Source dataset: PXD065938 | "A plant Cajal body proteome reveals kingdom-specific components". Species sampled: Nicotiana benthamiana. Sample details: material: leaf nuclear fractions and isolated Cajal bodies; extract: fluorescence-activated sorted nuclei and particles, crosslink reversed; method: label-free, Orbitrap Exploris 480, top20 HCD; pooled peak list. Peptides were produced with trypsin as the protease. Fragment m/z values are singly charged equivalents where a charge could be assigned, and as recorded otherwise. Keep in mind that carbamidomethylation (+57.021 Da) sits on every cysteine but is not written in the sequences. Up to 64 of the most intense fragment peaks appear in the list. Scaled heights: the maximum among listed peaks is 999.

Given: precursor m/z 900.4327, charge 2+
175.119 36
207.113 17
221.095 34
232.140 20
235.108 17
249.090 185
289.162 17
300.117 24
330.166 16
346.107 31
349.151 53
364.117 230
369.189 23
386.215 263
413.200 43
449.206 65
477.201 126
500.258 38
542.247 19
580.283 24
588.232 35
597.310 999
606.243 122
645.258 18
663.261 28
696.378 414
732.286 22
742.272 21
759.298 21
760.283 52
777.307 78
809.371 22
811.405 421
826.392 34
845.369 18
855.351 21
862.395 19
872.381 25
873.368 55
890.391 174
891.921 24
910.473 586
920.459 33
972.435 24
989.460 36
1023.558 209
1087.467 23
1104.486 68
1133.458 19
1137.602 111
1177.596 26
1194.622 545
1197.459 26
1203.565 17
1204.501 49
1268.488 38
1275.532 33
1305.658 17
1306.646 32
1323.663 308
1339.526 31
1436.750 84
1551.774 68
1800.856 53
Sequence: M(+15.99)TDLEGNIVDVPNPGGR (prob. 99%)
Elemental formula: C74H122N22O28S | Calculated monoisotopic mass: 1798.8520 Da | Error: -0.6 ppm | Explained intensity: 92% | Backbone bonds with an ion: 15 of 16 | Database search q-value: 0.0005 | Measured neutral mass: 1798.851 Da
Fragment annotation: 175.119 [y1], 232.140 [y2], 289.162 [y3], 386.215 [y4], 500.258 [y5], 597.310 [y6], 696.378 [y7], 811.405 [y8], 910.473 [y9], 1023.558 [y10], 1137.602 [y11], 1194.622 [y12], 1323.663 [y13], 1436.750 [y14], 1551.774 [y15], 249.090 [b2], 364.117 [b3], 477.201 [b4], 606.243 [b5], 663.261 [b6], 777.307 [b7], 890.391 [b8], 989.460 [b9], 1104.486 [b10], 1203.565 [b11], 369.189 [y4-17], 580.283 [y6-17], 1177.596 [y12-17], 1305.658 [y13-18], 1306.646 [y13-17], 300.117 [b3-64], 346.107 [b3-18], 413.200 [b4-64], 542.247 [b5-64], 588.232 [b5-18], 645.258 [b6-18], 759.298 [b7-18], 760.283 [b7-17], 826.392 [b8-64], 872.381 [b8-18], 873.368 [b8-17], 972.435 [b9-17], 1087.467 [b10-17], 221.095 [a2], 449.206 [a4], 862.395 [a8], 891.921 [p-17^2+], 330.166 [int(TDL)]